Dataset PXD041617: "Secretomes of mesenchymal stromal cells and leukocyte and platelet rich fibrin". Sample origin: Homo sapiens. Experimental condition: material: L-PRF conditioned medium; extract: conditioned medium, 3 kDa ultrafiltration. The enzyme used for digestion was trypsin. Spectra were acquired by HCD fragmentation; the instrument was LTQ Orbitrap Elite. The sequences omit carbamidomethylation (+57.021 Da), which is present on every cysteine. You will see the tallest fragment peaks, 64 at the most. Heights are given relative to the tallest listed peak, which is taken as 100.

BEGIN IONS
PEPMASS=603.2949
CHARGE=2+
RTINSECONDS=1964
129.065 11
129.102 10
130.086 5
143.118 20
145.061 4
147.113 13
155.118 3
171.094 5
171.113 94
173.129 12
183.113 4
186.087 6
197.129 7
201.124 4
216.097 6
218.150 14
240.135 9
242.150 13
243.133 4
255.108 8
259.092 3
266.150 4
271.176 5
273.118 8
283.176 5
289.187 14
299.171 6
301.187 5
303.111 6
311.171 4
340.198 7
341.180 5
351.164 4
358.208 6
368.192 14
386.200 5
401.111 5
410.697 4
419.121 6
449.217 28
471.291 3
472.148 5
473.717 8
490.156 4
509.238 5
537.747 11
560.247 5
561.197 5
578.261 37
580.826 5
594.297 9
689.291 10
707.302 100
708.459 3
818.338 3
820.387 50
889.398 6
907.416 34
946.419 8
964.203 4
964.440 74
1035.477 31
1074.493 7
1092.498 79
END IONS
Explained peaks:
y1	147.113
y2	218.150
y3	289.187
y4	449.217
y5	578.261
y6	707.302
y7	820.387
y7^2+	410.697
y8	907.416
y9	964.440
y10	1035.477
y11	1092.498
b2	171.113
b3	242.150
b4	299.171
b5	386.200
y1-18	129.102
y1-17	130.086
y2-17	201.124
y3-18	271.176
y5-18	560.247
y6-18	689.291
y9-18^2+	473.717
y10-18^2+	509.238
y11-18	1074.493
y11-18^2+	537.747
b5-18	368.192
a2	143.118
a5	358.208
int(GA)	129.065
int(GS)	145.061
int(GAG)	186.087
int(AGS)	216.097
int(IE)	243.133
int(EE)	259.092
int(GAGS)	273.118
int(CAA)	303.111
int(EEC-18)	401.111
int(EEC)	419.121
int(EECA)	490.156
Top candidate: LGAGSIEECAAK
Confidence: almost certain, 99%
Modifications: only the fixed ones
Calculated mass: 1204.5758 Da
Precursor error: -0.4 ppm
Share of listed intensity explained: 85%
Bond coverage: 11 of 11
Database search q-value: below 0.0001
Protein's organism: Homo sapiens
Neutral mass: 1204.575 Da
Termini: one end was not made by the enzyme